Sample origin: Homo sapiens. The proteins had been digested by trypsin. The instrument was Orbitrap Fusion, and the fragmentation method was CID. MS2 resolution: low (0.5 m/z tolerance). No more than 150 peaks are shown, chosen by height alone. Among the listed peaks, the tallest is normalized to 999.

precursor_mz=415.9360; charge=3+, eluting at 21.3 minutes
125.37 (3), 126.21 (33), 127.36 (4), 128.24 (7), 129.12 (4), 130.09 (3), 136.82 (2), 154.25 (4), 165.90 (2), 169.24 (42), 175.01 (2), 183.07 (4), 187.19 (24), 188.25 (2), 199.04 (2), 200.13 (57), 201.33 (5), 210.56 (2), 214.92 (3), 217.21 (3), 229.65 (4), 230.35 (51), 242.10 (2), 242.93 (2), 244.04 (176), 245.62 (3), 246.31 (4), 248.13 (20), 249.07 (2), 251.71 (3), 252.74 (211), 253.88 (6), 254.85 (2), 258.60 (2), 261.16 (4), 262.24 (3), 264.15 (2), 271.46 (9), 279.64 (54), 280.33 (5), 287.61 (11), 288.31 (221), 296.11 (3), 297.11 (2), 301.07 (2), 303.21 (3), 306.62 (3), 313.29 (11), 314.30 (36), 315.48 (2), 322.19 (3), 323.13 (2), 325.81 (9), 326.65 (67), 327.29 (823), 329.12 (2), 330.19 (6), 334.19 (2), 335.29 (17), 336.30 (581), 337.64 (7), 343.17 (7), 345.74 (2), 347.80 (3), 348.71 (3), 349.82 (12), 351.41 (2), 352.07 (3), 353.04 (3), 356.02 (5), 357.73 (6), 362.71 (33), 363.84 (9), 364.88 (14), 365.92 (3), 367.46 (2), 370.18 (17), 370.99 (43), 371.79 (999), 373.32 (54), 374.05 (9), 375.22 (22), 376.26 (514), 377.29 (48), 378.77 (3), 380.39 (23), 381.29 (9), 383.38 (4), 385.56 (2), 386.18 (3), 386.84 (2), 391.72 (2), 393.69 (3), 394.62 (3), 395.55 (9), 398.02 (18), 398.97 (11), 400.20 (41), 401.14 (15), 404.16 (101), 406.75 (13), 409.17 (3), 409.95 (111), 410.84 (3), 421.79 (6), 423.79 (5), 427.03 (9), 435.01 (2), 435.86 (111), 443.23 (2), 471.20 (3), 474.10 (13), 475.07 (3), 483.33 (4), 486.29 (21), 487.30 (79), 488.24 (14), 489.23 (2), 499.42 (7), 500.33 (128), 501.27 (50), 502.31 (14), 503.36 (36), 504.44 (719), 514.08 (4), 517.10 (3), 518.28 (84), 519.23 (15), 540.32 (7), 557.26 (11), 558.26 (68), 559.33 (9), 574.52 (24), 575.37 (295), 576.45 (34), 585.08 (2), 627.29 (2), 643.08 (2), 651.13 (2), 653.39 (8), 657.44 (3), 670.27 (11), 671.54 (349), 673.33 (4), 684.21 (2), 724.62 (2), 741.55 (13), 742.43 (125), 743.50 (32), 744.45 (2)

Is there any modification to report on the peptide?
Yes. Present: a TMT 6/10/11-plex tag on the N-terminus, acetylation on K4 and a TMT 6/10/11-plex tag on K8.

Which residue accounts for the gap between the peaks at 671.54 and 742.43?
Here the gap is 70.89, a match for alanine (A) with its residue mass of 71.04.

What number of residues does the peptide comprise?
Number of residues: 8.

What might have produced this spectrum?
[+229.1629]-GLTK[+42.0106]AGAK[+229.1629] - very strong, 99%

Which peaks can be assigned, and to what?
ion	m/z
y1 +K[+229.1629]	376.26
y3 +GA	504.44
y3²⁺	252.74
y4 +A	575.37
y4²⁺	288.31
y5²⁺ +K[+42.0106]	373.32
b4	671.54
b4²⁺	336.30
b5 +A	742.43
b5²⁺	371.79
b7²⁺ +GA	435.86
y3-H2O	486.29
y3-NH3	487.30
b4-H2O²⁺	327.29
b5-H2O²⁺	362.71
p-H2O³⁺	409.95
y1+i	377.29
y3-NH3+i	488.24
y4+i	576.45
b5+i	743.50

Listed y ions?
y1, y3, y4 and y5.

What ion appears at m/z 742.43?
The m/z 742.43 peak is b5, meaning the first 5 residues (GLTKA), charge 1+.

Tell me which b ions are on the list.
b4, b5 and b7.